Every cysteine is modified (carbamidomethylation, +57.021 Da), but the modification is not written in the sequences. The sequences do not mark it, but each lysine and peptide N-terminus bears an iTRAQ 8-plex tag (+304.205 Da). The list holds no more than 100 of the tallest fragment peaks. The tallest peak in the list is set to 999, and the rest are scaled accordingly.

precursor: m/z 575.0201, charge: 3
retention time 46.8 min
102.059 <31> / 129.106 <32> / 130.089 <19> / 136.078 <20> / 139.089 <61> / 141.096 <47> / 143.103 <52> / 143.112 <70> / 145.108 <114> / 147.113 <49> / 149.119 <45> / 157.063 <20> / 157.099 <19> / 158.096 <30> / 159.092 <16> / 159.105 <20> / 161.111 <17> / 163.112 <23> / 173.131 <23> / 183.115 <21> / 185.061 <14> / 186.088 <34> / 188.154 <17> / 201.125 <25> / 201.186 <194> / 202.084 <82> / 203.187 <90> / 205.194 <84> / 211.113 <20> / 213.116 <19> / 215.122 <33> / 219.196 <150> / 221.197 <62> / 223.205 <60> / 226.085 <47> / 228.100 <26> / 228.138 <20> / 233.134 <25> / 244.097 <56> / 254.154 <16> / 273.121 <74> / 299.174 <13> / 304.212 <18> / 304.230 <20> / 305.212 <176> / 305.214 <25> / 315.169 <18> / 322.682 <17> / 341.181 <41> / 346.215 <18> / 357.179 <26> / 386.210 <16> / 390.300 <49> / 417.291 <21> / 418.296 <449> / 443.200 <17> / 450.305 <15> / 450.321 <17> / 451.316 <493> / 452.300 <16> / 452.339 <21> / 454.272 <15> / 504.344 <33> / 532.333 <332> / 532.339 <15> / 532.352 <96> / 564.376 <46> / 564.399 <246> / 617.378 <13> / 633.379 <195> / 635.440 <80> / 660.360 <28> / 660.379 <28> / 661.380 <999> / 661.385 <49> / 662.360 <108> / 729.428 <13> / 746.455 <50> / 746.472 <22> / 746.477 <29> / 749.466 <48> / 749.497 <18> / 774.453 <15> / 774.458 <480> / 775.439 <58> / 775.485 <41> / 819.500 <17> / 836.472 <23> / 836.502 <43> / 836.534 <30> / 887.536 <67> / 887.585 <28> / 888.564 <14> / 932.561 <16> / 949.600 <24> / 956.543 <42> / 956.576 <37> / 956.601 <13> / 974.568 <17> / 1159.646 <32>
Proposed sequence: INEILSNALK, probability 0.99
Formula: C63[13C]14H135N19[15N]2O22; Mass error: -6.7 ppm; Cleavages seen: 9 of 9; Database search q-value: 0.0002; From protein: RRM domain-containing protein (HNRNPM, A0ABI7ZIK1); Protein positions: 423-432; Protein's organism: Felis catus
Labelled peaks:
* 451.32 = y1 +K
* 564.40 = y2 +L
* 635.44 = y3 +A
* 749.50 = y4 +N
* 836.50 = y5 +S
* 949.60 = y6 +L
* 418.30 = b1 +I
* 532.34 = b2 +N
* 661.38 = b3 +E
* 774.46 = b4 +I
* 887.54 = b5 +L
* 974.57 = b6 +S
* 1159.65 = b8 +NA
* 819.50 = y5-NH3
* 932.56 = y6-NH3
* 956.58 = b6-H2O
* 390.30 = a1
* 504.34 = a2
* 633.38 = a3
* 746.47 = a4
* 186.09 = int NA
* 305.21 = whole tag

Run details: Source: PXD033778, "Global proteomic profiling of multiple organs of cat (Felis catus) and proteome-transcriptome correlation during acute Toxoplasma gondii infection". Species of origin: Felis catus. The sample: time: 7 days post-infection. Cleaved with trypsin. The instrument in this experiment was TripleTOF 5600.